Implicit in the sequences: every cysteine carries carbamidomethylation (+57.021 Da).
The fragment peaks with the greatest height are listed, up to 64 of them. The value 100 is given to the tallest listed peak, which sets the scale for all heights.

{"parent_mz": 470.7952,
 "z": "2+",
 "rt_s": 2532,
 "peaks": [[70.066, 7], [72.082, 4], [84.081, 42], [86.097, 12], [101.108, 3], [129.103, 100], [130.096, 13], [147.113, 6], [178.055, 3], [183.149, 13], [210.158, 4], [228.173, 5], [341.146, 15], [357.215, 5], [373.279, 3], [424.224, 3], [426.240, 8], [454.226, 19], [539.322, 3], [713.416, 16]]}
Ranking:
* KVPENLIK, probable, 90%
Mods: none | Precursor error: +0.6 ppm | Protein: Serine/threonine-protein kinase StkP (stkP, Q97PA9) | Protein positions: 531-538 | Species: Streptococcus pneumoniae | Stretches of unproven order: K1-V2, P3-N5
Peaks accounted for: 129.103 y1-H2O+ | 84.081 immonium K-NH3 | 713.416 y6+ | 341.146 int(PEN) | 86.097 immonium L/I | 70.066 immonium P | 147.113 y1+ | 357.215 y6++ | 228.173 b2+ | 210.158 b2-H2O+ | 72.082 immonium V | 101.108 a1+ | 373.279 y3+

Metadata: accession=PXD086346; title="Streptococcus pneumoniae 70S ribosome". Sample origin: Streptococcus pneumoniae TIGR4. Sample conditions: strain: TIGR4; material: purified 70S ribosome; extract: in-gel trypsin digest, three gel slices. The protease used was trypsin. Mass spectrometer: Q Exactive HF.